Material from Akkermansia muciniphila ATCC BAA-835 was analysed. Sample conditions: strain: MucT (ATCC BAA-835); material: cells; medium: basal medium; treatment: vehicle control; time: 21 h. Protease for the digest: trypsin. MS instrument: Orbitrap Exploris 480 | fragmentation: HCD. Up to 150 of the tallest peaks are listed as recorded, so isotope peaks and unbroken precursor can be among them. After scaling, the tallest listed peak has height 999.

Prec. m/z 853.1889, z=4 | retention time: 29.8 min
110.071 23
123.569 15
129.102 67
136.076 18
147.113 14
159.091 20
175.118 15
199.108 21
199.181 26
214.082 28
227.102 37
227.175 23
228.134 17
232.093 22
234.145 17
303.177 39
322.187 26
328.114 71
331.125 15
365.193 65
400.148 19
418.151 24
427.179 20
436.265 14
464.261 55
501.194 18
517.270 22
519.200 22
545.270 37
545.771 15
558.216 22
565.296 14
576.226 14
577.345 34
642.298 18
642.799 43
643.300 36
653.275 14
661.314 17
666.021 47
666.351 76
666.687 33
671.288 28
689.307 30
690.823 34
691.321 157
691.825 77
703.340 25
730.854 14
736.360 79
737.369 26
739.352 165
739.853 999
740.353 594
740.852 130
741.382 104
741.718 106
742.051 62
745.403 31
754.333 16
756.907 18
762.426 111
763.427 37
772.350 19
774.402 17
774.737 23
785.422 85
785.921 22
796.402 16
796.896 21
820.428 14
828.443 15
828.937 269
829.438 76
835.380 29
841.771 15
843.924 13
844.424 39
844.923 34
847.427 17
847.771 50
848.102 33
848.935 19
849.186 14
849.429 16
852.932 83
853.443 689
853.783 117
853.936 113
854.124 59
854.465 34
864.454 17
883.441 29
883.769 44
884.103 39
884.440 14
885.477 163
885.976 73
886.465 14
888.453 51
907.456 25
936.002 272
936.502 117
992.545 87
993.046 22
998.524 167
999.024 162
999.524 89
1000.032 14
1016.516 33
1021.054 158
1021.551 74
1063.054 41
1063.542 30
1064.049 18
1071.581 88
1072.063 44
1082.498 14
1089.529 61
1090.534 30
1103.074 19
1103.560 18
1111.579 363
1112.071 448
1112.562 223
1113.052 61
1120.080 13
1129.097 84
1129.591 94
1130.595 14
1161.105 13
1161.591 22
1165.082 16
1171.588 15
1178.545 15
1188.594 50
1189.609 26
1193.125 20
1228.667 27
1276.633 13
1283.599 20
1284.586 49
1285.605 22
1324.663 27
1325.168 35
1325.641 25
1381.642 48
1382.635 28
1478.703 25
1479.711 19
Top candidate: INHVLNAPDDVPEPENPRIPAAWKGEVEFR - firm
Modified residues: none
Calculated monoisotopic mass: 3408.7215 Da
Error: +1.5 ppm
Explained intensity: 32%
Source protein: ABC transporter related (Amuc_0157, B2ULV7)
Position in protein: 343-372
Taxon: Akkermansia muciniphila
Neutral mass: 3408.726 Da
Assigned peaks: 1112.07: y19++ isotope, 1111.58: y19++, 998.52: y17++, 885.48: y15++, 999.02: y17++ isotope, 762.43: b7, 741.72: y19+++ isotope, 741.38: y19+++, 999.52: y17++ 2nd isotope, 736.36: y6, 666.35: y17+++ isotope, 885.98: y15++ isotope, 328.11: internal PDD, 365.19: b3, 742.05: y19+++ 2nd isotope, 1089.53: b10, 464.26: b4, 1188.59: b11, 666.02: y17+++, 883.77: y23+++ isotope, 1063.05: y18++, 884.10: y23+++ 2nd isotope, 545.27: b10++, 763.43: b7 isotope, 1325.17: y23++ isotope, 577.35: b5, 666.69: y17+++ 2nd isotope, 745.40: b7-NH3, 1090.53: b10 isotope, 883.44: y23+++, 1324.66: y23++, 322.19: y2, 737.37: y6 isotope, 774.74: y20+++ isotope, 110.07: imm H, 159.09: imm W, 427.18: internal PDDV, 1103.07: y19-NH3++, 848.94: parent-NH3++++, 1103.56: y9-H2O, 228.13: b2, 847.43: y7-NH3, 774.40: y20+++, 864.45: y7, 796.40: y28++++, 828.44: y14++, 175.12: y1, 545.77: b10++ isotope, 1171.59: b11-NH3, 436.27: a4, 1000.03: y17++ 3rd isotope, 849.19: parent-NH3++++ isotope, 884.44: y23+++ 3rd isotope, 653.28: internal PDDVPE
Probably mixed in: SSGADTGLTISGGNLVLQGKADVDGAR (3+, m/z 853.77): 232.09: b3, 303.18: y3, 517.27: y5, 519.20: b6, 576.23: b7, 689.31: b8, 703.34: y7, 888.45: y9, 1016.52: y10, 1129.59: y11, 1228.67: y12